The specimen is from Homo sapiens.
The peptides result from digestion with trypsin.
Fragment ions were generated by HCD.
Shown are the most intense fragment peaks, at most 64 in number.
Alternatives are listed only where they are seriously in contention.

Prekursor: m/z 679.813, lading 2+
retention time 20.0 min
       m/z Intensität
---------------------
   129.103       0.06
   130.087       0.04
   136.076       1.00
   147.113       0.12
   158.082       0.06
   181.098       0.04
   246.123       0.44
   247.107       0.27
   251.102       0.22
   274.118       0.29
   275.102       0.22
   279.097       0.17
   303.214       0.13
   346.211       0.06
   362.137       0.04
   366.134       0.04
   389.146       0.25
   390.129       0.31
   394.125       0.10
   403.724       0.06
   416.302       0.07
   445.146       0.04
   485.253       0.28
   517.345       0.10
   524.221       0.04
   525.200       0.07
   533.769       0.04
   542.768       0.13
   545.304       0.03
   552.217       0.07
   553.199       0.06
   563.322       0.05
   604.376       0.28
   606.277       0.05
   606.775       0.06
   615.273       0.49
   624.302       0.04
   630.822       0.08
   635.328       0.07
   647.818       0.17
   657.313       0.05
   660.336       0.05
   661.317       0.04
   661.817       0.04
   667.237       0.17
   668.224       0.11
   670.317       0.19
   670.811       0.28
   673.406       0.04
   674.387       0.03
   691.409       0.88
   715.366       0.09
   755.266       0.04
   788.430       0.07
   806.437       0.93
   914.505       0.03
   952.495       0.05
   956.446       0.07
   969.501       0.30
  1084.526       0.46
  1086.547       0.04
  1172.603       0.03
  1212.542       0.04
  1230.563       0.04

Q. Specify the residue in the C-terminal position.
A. Lysine, K.

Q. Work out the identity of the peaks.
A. imm Y 136.08; y7+ 806.44; y6+ 691.41; y9+ 1084.53; b3+ 390.13; y8+ 969.50; y5+ 604.38; p-H2O++ 670.81; y8++ 485.25; a2+ 247.11; b2+ 275.10; int YD-CO 251.10; int YD 279.10; y2+ 303.21; y9++ 542.77; y1+ 147.11; b5+ 668.22; y4+ 517.35; int DYD 394.13; y7-H2O+ 788.43; a4+ 525.20; y3+ 416.30; y6++ 346.21; y1-H2O+ 129.10; y7++ 403.72; b4+ 553.20; y9-H2O++ 533.77; y10-NH3+ 1230.56; b6+ 755.27; y6-H2O+ 673.41; y1-NH3+ 130.09; y10++ 624.30; a3+ 362.14; y6-NH3+ 674.39

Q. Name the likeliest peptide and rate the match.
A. (-17.03)-QYDYDSSTIRK [99%]

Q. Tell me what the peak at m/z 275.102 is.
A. Peak at m/z 275.102, assigned b2+: the first 2 residues (QY), charge 1+.

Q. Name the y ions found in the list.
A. y1, y2, y3, y4, y5, y6, y7, y8, y9 and y10.